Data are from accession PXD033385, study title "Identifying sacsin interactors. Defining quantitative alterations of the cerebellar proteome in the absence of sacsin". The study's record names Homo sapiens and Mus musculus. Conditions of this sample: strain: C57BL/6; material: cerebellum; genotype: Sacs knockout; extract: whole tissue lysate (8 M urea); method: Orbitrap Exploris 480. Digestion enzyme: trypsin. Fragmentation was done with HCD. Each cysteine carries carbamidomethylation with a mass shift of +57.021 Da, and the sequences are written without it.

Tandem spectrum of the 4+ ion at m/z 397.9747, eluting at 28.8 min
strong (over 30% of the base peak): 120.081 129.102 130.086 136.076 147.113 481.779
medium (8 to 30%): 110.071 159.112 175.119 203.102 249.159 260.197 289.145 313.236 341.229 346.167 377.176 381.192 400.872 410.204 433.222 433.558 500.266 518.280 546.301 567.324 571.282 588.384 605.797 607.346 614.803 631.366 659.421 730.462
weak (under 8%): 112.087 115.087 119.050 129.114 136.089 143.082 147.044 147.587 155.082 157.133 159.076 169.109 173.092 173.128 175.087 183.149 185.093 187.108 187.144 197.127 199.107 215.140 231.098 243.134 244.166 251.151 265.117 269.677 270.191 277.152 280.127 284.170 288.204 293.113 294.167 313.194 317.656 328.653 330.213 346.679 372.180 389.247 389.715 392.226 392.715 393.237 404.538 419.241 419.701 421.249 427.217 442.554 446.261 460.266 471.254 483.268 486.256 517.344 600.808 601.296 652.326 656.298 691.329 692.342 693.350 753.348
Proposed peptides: {"RLAPEYEAAATRLK": "98%"}
Formula: C70H117N21O21 | Mass error: -2.3 ppm | Explained intensity: 33% | Cleavages seen: 9 of 13 | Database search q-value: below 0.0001
Fragment matches: imm R-NH3 = 112.087, y1-H2O = 129.102, a1 = 129.114, y1-NH3 = 130.086, imm Y = 136.076, y1 = 147.113, y2 = 260.197, b2 = 270.191, a3 = 313.236, y6 2+ = 330.213, b3 = 341.229, y4 = 517.344, b5 = 567.324, y5 = 588.384, y6 = 659.421, y7 = 730.462